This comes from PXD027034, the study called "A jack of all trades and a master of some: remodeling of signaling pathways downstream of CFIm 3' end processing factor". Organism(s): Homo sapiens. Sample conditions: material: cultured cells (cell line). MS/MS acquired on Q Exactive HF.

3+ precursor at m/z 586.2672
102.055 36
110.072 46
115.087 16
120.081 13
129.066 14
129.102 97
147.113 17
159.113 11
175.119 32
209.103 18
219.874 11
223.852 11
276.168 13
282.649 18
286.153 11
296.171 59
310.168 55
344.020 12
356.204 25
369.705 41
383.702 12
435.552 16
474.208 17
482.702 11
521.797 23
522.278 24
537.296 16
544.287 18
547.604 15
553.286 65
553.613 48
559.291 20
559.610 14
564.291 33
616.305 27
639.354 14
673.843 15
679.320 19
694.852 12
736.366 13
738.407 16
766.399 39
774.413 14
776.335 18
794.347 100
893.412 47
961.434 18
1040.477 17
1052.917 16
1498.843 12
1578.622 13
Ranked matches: {"ARQPS[+79.9663]PFVDDC[+57.0215]KTR": "99%"}
PTMs: phosphorylation on S5 and carbamidomethylation on C11
Molecular formula: C70H114N23O26PS
Protein: RNA-binding protein 20 (RBM20, Q5T481)
Residues: 1056-1069
Measured neutral mass: 1755.780 Da
Order not fixed by the main ion series: A1-Q3, P4-P6, C11-K12
Ion assignments:
102.055 36 n/a
110.072 46 n/a
115.087 16 n/a
120.081 13 Imm-F
129.066 14 n/a
129.102 97 n/a
147.113 17 n/a
159.113 11 n/a
175.119 32 y1
209.103 18 n/a
219.874 11 n/a
223.852 11 n/a
276.168 13 y2
282.649 18 y4++
286.153 11 n/a
296.171 59 n/a
310.168 55 b6-H3PO4++
344.020 12 n/a
356.204 25 b3
369.705 41 n/a
383.702 12 b7-H3PO4++
435.552 16 n/a
474.208 17 n/a
482.702 11 n/a
521.797 23 n/a
522.278 24 b5-H3PO4
537.296 16 n/a
544.287 18 n/a
547.604 15 n/a
553.286 65 n/a
553.613 48 p-H3PO4+++
559.291 20 n/a
559.610 14 n/a
564.291 33 y4
616.305 27 n/a
639.354 14 n/a
673.843 15 n/a
679.320 19 y5
694.852 12 n/a
736.366 13 n/a
738.407 16 n/a
766.399 39 b7-H3PO4
774.413 14 n/a
776.335 18 y6-H2O
794.347 100 y6
893.412 47 y7
961.434 18 n/a
1040.477 17 y8
1052.917 16 n/a
1498.843 12 n/a
1578.622 13 n/a